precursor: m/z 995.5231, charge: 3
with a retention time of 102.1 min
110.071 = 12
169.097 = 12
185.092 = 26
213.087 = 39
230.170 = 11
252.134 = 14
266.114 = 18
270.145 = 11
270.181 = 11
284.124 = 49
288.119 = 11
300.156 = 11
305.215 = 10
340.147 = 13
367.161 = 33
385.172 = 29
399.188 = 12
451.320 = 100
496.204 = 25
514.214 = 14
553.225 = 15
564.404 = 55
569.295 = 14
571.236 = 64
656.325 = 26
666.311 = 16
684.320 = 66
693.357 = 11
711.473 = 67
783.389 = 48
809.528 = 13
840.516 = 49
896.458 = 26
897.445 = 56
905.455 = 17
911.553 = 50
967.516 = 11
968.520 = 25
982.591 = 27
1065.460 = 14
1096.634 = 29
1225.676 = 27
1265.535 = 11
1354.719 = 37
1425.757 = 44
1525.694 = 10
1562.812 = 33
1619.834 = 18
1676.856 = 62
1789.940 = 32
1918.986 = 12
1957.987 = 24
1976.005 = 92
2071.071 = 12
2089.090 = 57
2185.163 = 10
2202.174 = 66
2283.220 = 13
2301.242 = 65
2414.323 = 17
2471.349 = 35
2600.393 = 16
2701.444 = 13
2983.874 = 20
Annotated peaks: y1 +K(tmtpro) 451.320, y2 +L 564.404, y3 +F 711.473, y4 +E 840.516, y5 +A 911.553, y6 +A 982.591, y7 +N 1096.634, y8 +E 1225.676, y9 +E 1354.719, y10 +A 1425.757, y11 +H 1562.812, y12 +G 1619.834, y13 +G 1676.856, y14 +I 1789.940, y15 +E 1918.986, y16 +G 1976.005, y17 +I 2089.090, y18 +L 2202.174, y19 +V 2301.242, y20 +I 2414.323, y21 +G 2471.349, y22 +E 2600.393, y23 +T 2701.444, b2 +DP 213.087, b3 +A 284.124, b4 +T 385.172, b5 +E 514.214, b6 +G 571.236, b7 +I 684.320, b8 +V 783.389, y16-H2O 1957.987, y17-H2O 2071.071, y18-NH3 2185.163, y19-H2O 2283.220, b3-H2O 266.114, b4-H2O 367.161, b5-H2O 496.204, b6-H2O 553.225, b7-H2O 666.311, a2 185.092, a7 656.325, int PA 169.097, int PAT-H2O 252.134, int PAT 270.145, int GIV 270.181, int TEG 288.119, int EGI 300.156, int PATE 399.188, int PATEGI 569.295, H immonium 110.071, cleaved tag 305.215
Peptide matches:
1. DPATEGIVLIGEIGGHAEENAAEFLK(tmtpro) (99%)
Modifications: a TMTpro tag on K26
Molecular formula: C126[13C]7H211N31[15N]2O44
Theoretical neutral mass: 2983.5463 Da
Source protein: Succinate--CoA ligase [ADP/GDP-forming] subunit alpha, mitochondrial (Suclg1, P13086)
Measured neutral mass: 2983.547 Da

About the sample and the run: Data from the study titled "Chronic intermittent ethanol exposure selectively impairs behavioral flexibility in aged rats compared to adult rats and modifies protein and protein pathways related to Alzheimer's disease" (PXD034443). The sample was obtained from Rattus norvegicus. Conditions of this sample: material: hippocampus; time: young adult (8 weeks old at start); tmt mix: ethanol gavage and water gavage rats; fraction: 14. Protease used: trypsin. The data come from Q Exactive HF.